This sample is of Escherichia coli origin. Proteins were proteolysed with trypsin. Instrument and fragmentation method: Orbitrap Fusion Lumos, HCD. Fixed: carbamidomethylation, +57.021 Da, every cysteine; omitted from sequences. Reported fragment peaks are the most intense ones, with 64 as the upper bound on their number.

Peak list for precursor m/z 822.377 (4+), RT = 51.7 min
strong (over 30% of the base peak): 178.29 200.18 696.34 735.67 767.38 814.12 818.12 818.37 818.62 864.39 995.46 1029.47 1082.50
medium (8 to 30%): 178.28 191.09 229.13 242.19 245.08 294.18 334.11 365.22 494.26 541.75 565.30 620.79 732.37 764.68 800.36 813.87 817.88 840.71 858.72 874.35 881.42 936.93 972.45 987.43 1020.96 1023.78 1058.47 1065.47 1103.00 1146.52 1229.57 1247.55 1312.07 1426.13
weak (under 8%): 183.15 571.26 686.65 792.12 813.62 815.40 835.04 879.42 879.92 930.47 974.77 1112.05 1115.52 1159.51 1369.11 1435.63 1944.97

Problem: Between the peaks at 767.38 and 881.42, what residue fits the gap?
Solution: Here the gap is 114.04, a match for asparagine (N) with its residue mass of 114.04.

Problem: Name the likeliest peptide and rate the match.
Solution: DEADEKDAIATVNKQEDANFSNNAMAEAFK (confidence 99%)

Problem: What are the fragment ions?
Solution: 245.08 is b2, 294.18 is y2, 365.22 is y3, 494.26 is y4, 541.75 is y10²⁺, 565.30 is y5, 571.26 is b11-H2O²⁺, 620.79 is b12-H2O²⁺, 686.65 is b19³⁺, 696.34 is y6, 735.67 is b20³⁺, 764.68 is b21³⁺, 767.38 is y7, 817.88 is precursor-H2O⁴⁺, 818.12 is precursor-NH3⁴⁺, 818.37 is precursor-NH3⁴⁺ 13C, 818.62 is precursor-NH3⁴⁺ 13C2, 840.71 is b23³⁺, 864.39 is b24³⁺, 874.35 is b8, 879.42 is b16²⁺, 879.92 is b16²⁺ 13C, 881.42 is y8, 936.93 is b17²⁺, 972.45 is b18²⁺, 974.77 is b27³⁺, 987.43 is b9, 995.46 is y9, 1020.96 is b19-NH3²⁺, 1029.47 is b19²⁺, 1058.47 is b10, 1065.47 is y10-NH3, 1082.50 is y10, 1103.00 is b20²⁺, 1146.52 is b21²⁺, 1159.51 is b11, 1229.57 is y11

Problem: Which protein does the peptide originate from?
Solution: Small ribosomal subunit protein bS1 (rpsA, P0AG69), residues 523 to 552.

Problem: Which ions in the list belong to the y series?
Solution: y2, y3, y4, y5, y6, y7, y8, y9, y10 and y11.

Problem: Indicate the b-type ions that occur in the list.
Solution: b2, b8, b9, b10, b11, b16, b17, b18, b19, b20, b21, b23, b24 and b27.

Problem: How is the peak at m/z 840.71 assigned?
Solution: mz=840.71; ion=b23³⁺; description=the first 23 residues (DEADEKDAIATVNKQEDANFSNN), charge 3+